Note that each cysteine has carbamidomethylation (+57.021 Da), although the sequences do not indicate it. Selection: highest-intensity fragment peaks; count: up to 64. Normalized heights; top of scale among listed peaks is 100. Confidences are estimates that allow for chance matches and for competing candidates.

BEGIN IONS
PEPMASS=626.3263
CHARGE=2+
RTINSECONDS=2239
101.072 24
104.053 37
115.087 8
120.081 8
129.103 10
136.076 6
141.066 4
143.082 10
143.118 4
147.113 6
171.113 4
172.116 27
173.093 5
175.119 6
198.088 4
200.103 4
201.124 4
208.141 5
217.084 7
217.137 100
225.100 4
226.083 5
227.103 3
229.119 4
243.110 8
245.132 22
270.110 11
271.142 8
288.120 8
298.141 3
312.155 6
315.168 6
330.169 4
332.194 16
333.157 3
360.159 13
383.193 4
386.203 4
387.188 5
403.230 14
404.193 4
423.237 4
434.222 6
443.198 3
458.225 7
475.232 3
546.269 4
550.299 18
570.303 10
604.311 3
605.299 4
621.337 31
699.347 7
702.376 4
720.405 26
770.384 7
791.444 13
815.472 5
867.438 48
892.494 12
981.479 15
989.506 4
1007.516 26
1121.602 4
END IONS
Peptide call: MLDTAVAFANAK, probability 99%
Chemical formula: C55H90N14O17S; Theoretical neutral mass: 1250.6329 Da; Bond coverage: 9 of 11; Measured neutral mass: 1250.638 Da; Order taken from the database: M1-L2, N10-A11
Fragment matches:
147.113,y1
332.194,y3
403.230,y4
550.299,y5
621.337,y6
720.405,y7
791.444,y8
892.494,y9
1007.516,y10
245.132,b2
360.159,b3
129.103,y1-H2O
201.124,y2-NH3
315.168,y3-NH3
386.203,y4-NH3
604.311,y6-NH3
989.506,y10-H2O
443.198,b4-H2O
217.137,a2
143.118,AV-CO internal
171.113,AV internal
173.093,TA internal
217.084,DT internal
229.119,LD internal
270.110,DTA-H2O internal
288.120,DTA internal
312.155,LDT-H2O internal
330.169,LDT internal
333.157,FAN internal
387.188,DTAV internal
404.193,AFAN internal
104.053,immonium M
120.081,immonium F

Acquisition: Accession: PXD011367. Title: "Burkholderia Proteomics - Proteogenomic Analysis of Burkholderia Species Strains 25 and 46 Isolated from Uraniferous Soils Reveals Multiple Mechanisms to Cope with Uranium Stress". The sample under study is from Burkholderia sp. H5.7(2011). Sample conditions: strain: SRS-46; genome: SAMN08567954; material: cells; treatment: uranyl nitrate; dose: 1000 µM uranium; time: 1 day; medium: 4 M medium with 0.04% yeast extract. The digest was prepared with trypsin. Analysis was carried out on Q Exactive.